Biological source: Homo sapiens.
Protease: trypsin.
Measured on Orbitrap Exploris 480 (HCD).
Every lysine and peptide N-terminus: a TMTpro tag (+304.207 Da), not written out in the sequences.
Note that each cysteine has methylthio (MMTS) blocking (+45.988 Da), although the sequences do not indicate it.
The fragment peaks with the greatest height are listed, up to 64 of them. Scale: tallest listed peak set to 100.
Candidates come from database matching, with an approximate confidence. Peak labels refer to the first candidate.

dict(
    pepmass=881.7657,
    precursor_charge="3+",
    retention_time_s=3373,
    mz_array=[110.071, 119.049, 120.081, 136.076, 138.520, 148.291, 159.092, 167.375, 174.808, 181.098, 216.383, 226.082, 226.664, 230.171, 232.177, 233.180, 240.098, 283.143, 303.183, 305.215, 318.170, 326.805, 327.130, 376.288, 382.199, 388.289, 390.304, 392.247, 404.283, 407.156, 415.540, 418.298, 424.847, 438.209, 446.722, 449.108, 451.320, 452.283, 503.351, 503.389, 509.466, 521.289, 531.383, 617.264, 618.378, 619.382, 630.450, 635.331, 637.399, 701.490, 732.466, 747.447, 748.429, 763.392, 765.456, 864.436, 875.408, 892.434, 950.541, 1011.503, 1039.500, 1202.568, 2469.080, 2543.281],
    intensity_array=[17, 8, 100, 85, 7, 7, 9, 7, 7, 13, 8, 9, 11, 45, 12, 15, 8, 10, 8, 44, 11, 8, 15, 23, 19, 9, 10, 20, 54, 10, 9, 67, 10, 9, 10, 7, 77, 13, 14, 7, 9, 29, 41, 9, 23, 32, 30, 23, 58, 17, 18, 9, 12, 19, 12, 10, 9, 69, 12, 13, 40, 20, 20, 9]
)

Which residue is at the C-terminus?
Lysine, K.

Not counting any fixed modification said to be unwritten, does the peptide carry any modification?
No, none to report.

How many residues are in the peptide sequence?
16 amino acid residues.

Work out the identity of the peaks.
y1 +K (451.320), y2 +W (637.399), y3 +Q (765.456), y5 +GQ (950.541), b1 +S (392.247), b2 +E (521.289), b3 +N (635.331), b4 +Q (763.392), b5 +E (892.434), b6 +F (1039.500), b7 +Y (1202.568), y3-H2O (747.447), y3-NH3 (748.429), b5-NH3 (875.408), a5 (864.436), a6 (1011.503), internal YQD (407.156), immonium F (120.081), immonium Y (136.076), immonium W (159.092), tag ion (305.215)

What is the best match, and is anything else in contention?
SENQEFYQDTFGQQWK, probability 0.99

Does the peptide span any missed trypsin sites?
No site was missed.

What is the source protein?
Heterogeneous nuclear ribonucleoprotein Q (SYNCRIP, O60506), residues 608 to 623.

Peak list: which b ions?
b1, b2, b3, b4, b5, b6 and b7.